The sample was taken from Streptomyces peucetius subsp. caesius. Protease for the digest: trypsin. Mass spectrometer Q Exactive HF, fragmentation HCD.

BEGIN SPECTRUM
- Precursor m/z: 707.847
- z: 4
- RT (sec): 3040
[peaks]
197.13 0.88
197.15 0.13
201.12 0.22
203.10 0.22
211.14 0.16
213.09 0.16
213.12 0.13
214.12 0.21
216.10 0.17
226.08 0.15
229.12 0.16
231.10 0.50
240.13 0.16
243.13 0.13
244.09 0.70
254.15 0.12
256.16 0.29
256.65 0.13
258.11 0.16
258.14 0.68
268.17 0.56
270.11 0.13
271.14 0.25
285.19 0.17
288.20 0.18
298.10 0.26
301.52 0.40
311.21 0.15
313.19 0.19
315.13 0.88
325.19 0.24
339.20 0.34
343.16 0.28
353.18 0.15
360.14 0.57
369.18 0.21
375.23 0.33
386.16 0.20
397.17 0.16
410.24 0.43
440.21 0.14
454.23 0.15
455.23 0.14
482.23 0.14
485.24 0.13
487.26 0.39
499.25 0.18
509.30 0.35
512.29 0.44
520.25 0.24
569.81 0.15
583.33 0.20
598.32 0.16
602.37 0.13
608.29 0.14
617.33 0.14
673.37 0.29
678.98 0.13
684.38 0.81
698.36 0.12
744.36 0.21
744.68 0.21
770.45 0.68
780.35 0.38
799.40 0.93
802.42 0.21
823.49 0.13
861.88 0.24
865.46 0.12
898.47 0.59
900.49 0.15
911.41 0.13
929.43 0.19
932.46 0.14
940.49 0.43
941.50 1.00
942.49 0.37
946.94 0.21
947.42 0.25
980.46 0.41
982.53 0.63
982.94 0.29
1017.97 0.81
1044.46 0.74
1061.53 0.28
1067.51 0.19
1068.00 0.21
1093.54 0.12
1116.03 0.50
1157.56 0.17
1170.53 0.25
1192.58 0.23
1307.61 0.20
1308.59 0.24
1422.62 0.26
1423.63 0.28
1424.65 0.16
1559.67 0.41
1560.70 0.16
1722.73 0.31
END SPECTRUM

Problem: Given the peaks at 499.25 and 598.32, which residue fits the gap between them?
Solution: Measured gap 99.07 versus residue mass 99.07: a match to valine (V).

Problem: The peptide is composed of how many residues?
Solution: It contains 26 residues.

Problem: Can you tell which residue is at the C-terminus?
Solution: Arginine, i.e. R.

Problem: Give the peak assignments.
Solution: 214.12 is internal AAA | 256.16 is b3 | 256.65 is y4^2 | 268.17 is internal PVA | 288.20 is y2 | 313.19 is internal VAAA | 315.13 is internal ANE | 339.20 is internal PVAA | 343.16 is internal NEV | 353.18 is b4-NH3 | 375.23 is y3 | 386.16 is internal AANE | 410.24 is internal PVAAA | 482.23 is b5-NH3 | 499.25 is b5 | 509.30 is internal PVAAAV | 512.29 is y4 | 583.33 is y5 | 598.32 is b6 | 678.98 is y18^3 | 684.38 is y6 | 744.36 is y20^3 | 780.35 is y13^2 | 799.40 is y7 | 861.88 is y14^2 | 898.47 is y8 | 911.41 is y15^2 | 946.94 is y16^2 | 1017.97 is y18^2 | 1061.53 is y9 | 1067.51 is y19^2 | 1116.03 is y20^2 | 1192.58 is y10 | 1307.61 is y11 | 1422.62 is y12 | 1423.63 is y12 isotope | 1559.67 is y13 | 1722.73 is y14

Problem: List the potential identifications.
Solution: LAANEVPVAAAVYHDDMYVDTAHSLR - near certain

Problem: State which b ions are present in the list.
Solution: b3, b5 and b6.

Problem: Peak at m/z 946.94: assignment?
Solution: m/z 946.94 is labelled y16^2, which refers to the last 16 residues (AVYHDDMYVDTAHSLR), charge 2+.

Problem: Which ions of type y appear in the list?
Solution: y2, y3, y4, y5, y6, y7, y8, y9, y10, y11, y12, y13, y14, y15, y16, y18, y19 and y20.